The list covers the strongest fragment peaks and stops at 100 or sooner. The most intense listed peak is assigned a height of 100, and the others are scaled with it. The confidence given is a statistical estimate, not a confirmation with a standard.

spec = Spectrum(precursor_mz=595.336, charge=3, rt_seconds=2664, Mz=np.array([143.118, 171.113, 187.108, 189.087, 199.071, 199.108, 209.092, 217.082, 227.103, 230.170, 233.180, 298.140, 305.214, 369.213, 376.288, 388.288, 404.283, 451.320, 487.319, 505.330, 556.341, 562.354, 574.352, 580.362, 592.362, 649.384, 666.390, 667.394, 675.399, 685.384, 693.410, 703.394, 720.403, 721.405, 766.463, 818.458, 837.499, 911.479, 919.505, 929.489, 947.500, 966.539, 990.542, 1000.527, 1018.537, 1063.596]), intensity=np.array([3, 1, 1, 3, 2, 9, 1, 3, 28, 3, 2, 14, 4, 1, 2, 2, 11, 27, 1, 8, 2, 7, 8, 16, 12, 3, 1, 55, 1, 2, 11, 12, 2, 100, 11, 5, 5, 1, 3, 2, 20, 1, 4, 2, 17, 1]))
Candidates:
  [+304.2071]-VTSEPEAVSEK[+304.2071] (almost certain)
Chemical formula: C65[13C]14H132N14[15N]4O27 | Monoisotopic mass: 1782.9860 Da | Source protein: Microtubule-associated protein 2 (Map2, P15146) | Position in protein: 520-530 | Taxon: Rattus norvegicus
Fragment assignments: 451.320 [y1 +K[+304.2071]], 580.362 [y2 +E], 667.394 [y3 +S], 766.463 [y4 +V], 837.499 [y5 +A], 966.539 [y6 +E], 1063.596 [y7 +P], 404.283 [b1 +[+304.2071]-V], 505.330 [b2 +T], 592.362 [b3 +S], 721.405 [b4 +E], 818.458 [b5 +P], 947.500 [b6 +E], 1018.537 [b7 +A], 562.354 [y2-H2O], 649.384 [y3-H2O], 487.319 [b2-H2O], 574.352 [b3-H2O], 703.394 [b4-H2O], 929.489 [b6-H2O], 1000.527 [b7-H2O], 376.288 [a1], 693.410 [a4], 919.505 [a6], 990.542 [a7], 143.118 [int. AV-CO], 171.113 [int. AV], 187.108 [int. VS], 189.087 [int. TS], 199.071 [int. SE-H2O], 199.108 [int. EP-CO], 209.092 [int. EP-H2O], 217.082 [int. SE], 227.103 [int. EP], 298.140 [int. PEA], 305.214 [cleaved tag]

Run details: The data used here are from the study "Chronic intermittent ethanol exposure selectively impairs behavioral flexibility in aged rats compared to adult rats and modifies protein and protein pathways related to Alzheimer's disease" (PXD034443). Taxonomy: Rattus norvegicus. Sample conditions: material: hippocampus; time: aged (70 weeks old at start); tmt mix: ethanol gavage and water gavage rats; fraction: 16. Proteolysis: trypsin. MS used: Q Exactive HF.